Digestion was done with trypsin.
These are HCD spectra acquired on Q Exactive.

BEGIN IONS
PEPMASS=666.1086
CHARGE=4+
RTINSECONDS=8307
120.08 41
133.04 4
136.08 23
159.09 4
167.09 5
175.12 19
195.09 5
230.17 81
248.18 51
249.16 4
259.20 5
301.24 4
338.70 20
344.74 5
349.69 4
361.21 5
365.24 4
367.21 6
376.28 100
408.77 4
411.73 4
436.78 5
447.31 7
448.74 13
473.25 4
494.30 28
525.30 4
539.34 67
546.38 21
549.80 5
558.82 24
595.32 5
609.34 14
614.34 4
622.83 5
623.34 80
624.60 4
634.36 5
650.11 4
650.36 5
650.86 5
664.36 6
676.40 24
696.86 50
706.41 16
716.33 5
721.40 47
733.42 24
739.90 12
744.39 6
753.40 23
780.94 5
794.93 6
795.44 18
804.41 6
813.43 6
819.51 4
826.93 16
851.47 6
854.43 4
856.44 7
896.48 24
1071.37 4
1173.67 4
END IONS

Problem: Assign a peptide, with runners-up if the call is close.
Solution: (tmt)-TK(tmt)PSDEEM(ox)LFIYGHYK(tmt)
How sure: 0.99

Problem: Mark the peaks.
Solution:
120.08,immonium F
136.08,immonium Y
167.09,int GH-CO
195.09,int GH
230.17,tag ion
338.70,y3^2
344.74,b2^2
367.21,y4^2
376.28,y1
436.78,b4^2
448.74,y5^2
494.30,b5^2
539.34,y2
558.82,b6^2
614.34,b7-H2O^2
623.34,b7^2
650.11,precursor-CH4SO^4
650.36,precursor-CH4SO^4+i
676.40,y3
696.86,b8^2
733.42,y4
744.39,b9-H2O^2
753.40,b9^2
826.93,b10^2
896.48,y5

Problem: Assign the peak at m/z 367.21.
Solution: The signal at m/z 367.21 is annotated y4^2: the last 4 residues (GHYK), charge 2+.

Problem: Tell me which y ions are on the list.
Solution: y1, y2, y3, y4 and y5.